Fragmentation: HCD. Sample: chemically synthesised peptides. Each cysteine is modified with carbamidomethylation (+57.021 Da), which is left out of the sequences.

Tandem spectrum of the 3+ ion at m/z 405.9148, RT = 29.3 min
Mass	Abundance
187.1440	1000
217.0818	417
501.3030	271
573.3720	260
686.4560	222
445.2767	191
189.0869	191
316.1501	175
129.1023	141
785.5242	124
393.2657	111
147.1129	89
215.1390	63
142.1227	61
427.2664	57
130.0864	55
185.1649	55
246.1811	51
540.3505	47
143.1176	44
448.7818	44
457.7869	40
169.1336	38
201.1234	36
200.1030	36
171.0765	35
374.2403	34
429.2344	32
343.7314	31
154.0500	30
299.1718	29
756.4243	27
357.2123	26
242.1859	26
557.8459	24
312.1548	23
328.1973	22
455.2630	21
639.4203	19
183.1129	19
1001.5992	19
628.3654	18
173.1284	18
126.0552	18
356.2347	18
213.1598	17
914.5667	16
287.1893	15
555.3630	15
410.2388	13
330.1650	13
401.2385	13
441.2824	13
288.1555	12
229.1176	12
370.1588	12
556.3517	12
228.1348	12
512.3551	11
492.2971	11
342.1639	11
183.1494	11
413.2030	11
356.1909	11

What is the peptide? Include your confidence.
TISEVIKAQVK, 0.99

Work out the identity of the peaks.
  129.1023 y1-H2O
  130.0864 y1-NH3
  147.1129 y1
  173.1284 int(IS-CO)
  183.1129 int(IS-H2O)
  185.1649 int(VI-CO)
  187.1440 a2
  189.0869 int(SE-CO)
  200.1030 int(AQ)
  201.1234 int(IS)
  213.1598 int(VI)
  215.1390 b2
  217.0818 int(SE)
  228.1348 int(QV)
  229.1176 int(EV)
  242.1859 int(IK)
  246.1811 y2
  287.1893 y5++
  299.1718 int(AQV)
  312.1548 int(ISE-H2O)
  316.1501 int(SEV)
  328.1973 int(KAQ)
  330.1650 int(ISE)
  343.7314 y6++
  357.2123 y3-NH3
  374.2403 y3
  393.2657 y7++
  413.2030 b4-H2O
  427.2664 y4-H2O
  429.2344 int(ISEV)
  441.2824 int(IKAQ)
  445.2767 y4
  448.7818 y8-H2O++
  457.7869 y8++
  492.2971 y9-H2O++
  501.3030 y9++
  557.8459 y10++
  573.3720 y5
  686.4560 y6
  785.5242 y7
  914.5667 y8
  1001.5992 y9

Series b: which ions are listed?
b2.